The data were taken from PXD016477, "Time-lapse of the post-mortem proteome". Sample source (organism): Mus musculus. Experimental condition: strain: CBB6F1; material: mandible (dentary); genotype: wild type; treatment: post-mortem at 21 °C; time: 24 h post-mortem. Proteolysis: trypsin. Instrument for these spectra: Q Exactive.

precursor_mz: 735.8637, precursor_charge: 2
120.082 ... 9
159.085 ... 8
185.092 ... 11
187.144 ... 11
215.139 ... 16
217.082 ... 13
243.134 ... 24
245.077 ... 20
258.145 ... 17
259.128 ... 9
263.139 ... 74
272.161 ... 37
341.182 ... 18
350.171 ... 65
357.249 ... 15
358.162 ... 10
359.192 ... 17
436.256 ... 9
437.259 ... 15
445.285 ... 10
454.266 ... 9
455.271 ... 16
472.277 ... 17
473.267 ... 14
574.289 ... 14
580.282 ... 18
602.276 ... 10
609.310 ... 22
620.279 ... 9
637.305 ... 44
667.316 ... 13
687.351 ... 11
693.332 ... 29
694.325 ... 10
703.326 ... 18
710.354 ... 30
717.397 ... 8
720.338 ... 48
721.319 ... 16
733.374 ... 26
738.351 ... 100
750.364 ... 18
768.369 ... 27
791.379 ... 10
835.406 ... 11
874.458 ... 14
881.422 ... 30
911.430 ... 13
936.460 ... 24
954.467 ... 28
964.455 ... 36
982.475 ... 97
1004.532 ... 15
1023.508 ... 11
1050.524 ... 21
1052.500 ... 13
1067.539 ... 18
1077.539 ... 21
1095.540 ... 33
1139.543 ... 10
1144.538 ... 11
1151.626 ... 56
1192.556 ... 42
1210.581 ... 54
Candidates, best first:
* ASGNLGHTPFLDEL (moderate)
Fragment ions: 733.374 [y6], 637.305 [b7], 738.351 [b8], 835.406 [b9], 982.475 [b10], 1095.540 [b11], 1210.581 [b12], 243.134 [y2-H2O], 358.162 [y3-H2O], 620.279 [b7-NH3], 720.338 [b8-H2O], 721.319 [b8-NH3], 964.455 [b10-H2O], 1077.539 [b11-H2O], 1192.556 [b12-H2O], 609.310 [a7], 710.354 [a8], 120.082 [imm(F)]